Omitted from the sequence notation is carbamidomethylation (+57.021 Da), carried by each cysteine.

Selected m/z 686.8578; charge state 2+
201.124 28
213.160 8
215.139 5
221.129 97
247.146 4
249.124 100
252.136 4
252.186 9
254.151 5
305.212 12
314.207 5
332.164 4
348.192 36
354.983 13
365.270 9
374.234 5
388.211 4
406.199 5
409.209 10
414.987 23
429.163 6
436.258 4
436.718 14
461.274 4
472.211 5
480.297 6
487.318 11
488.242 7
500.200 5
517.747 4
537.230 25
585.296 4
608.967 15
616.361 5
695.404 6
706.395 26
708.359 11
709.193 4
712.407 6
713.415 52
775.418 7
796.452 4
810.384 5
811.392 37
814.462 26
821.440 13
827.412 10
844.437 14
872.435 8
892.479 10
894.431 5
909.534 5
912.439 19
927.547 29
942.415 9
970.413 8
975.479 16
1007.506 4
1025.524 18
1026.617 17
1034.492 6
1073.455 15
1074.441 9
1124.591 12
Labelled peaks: {"305.212": "y3 +PGK(+4.03)", "472.211": "y4 +S(+79.97)", "585.296": "y5 +L", "811.392": "y7 +PE", "406.199": "y7^2", "912.439": "y8 +T", "1025.524": "y9 +L", "1124.591": "y10 +V", "249.124": "b2 +TF", "348.192": "b3 +V", "461.274": "b4 +L", "374.234": "y4-H3PO4", "487.318": "y5-H3PO4", "616.361": "y6-H3PO4", "713.415": "y7-H3PO4", "814.462": "y8-H3PO4", "894.431": "y8-H2O", "927.547": "y9-H3PO4", "1007.506": "y9-H2O", "1026.617": "y10-H3PO4", "221.129": "a2", "213.160": "int VL", "215.139": "int LT", "247.146": "int FV", "314.207": "int VLT"}
Candidate: TFVLTPELS(+79.97)PGK(+4.03)
ID confidence: firm, 99%
Alternatives: n/a
Mods: phosphorylation on S9 and a SILAC label on K12 | Precursor mass error: +1.6 ppm | From protein: Mdm2-binding protein (MTBP, Q96DY7) | Position in protein: 631-642 | Species: Homo sapiens | Measured neutral mass: 1371.701 Da | Residues the ladder does not order: T1-F2, P6-E7, P10-K12

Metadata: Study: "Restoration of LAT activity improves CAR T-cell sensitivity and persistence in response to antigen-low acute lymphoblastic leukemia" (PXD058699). Source organism: Homo sapiens. The digest was prepared with trypsin. The spectra come from Q Exactive HF-X, and fragmentation was by HCD.